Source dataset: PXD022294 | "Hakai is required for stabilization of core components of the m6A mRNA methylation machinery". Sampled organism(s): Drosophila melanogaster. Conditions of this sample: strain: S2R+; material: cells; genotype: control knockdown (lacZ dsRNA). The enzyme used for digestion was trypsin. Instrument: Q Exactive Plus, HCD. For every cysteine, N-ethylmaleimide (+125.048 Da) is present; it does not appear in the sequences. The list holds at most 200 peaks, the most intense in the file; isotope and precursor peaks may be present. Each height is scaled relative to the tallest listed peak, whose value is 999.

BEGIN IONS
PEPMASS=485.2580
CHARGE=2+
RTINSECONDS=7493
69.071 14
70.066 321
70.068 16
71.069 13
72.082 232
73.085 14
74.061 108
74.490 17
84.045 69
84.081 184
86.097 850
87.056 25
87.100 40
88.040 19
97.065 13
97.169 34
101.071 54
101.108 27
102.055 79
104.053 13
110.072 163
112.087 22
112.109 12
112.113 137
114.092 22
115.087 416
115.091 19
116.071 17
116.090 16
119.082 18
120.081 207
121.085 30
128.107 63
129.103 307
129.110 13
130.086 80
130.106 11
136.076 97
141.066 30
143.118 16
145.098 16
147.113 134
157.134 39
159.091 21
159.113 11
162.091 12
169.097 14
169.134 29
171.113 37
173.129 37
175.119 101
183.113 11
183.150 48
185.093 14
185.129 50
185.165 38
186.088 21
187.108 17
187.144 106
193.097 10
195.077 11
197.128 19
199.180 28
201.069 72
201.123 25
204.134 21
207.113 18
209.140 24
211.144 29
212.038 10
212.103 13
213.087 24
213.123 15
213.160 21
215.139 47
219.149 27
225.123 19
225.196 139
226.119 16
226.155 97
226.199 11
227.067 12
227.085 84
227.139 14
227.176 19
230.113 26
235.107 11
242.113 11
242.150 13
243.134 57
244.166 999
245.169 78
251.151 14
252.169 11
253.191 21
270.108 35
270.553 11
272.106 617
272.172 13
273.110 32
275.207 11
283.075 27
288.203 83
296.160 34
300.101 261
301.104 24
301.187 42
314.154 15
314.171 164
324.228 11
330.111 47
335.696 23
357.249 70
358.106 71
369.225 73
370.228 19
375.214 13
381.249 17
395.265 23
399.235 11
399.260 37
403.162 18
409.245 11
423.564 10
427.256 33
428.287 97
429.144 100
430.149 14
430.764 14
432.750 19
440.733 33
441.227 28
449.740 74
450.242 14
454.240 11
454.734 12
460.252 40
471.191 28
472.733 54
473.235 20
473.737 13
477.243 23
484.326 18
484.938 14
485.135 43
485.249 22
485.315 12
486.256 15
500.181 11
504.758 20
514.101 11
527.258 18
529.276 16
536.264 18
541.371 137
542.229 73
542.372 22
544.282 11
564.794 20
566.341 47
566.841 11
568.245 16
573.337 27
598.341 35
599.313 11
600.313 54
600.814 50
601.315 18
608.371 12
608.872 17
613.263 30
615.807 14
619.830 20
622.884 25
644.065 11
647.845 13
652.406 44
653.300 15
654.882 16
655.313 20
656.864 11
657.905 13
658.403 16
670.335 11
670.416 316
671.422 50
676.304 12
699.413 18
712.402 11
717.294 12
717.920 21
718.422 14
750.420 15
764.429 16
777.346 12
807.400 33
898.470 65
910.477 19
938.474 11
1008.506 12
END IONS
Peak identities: 147.113 y1, 244.166 y2, 357.249 y3, 428.287 y4, 541.371 y5, 670.416 y6, 898.470 y7, 449.740 y7^2+, 300.101 b2, 429.144 b3, 542.229 b4, 613.263 b5, 129.103 y1-18, 130.086 y1-17, 226.155 y2-18, 227.139 y2-17, 652.406 y6-18, 440.733 y7-18^2+, 441.227 y7-17^2+, 272.106 a2, 157.134 int(IA-28), 183.150 int(IP-28), 185.129 int(IA), 211.144 int(IP), 215.139 int(EI-28), 225.123 int(EI-18), 243.134 int(EI), 296.160 int(EIA-18), 314.171 int(EIA), 330.111 int(CE-28), 358.106 int(CE), 395.265 int(IAIP), 427.256 int(EIAI), 471.191 int(CEI), 70.066 imm. P, 84.045 imm. E-18, 84.081 imm. K-17, 86.097 imm. L/I, 101.108 imm. K, 102.055 imm. E, 71.069 imm. P isotope, 87.100 imm. L/I isotope, 130.106 y1-18 isotope, 245.169 y2 isotope, 273.110 a2 isotope, 301.104 b2 isotope, 430.149 b3 isotope, 450.242 y7^2+ isotope, 542.372 y5 isotope, 671.422 y6 isotope
Sequences that fit:
#1 ACEIAIPK [almost certain, 99%]
Modified residues: only the fixed ones; Chemical formula: C43H72N10O13S; Monoisotopic mass: 968.5001 Da; Precursor mass error: +1.4 ppm; Backbone bonds with an ion: 7 of 7; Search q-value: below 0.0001; Stretches of unproven order: none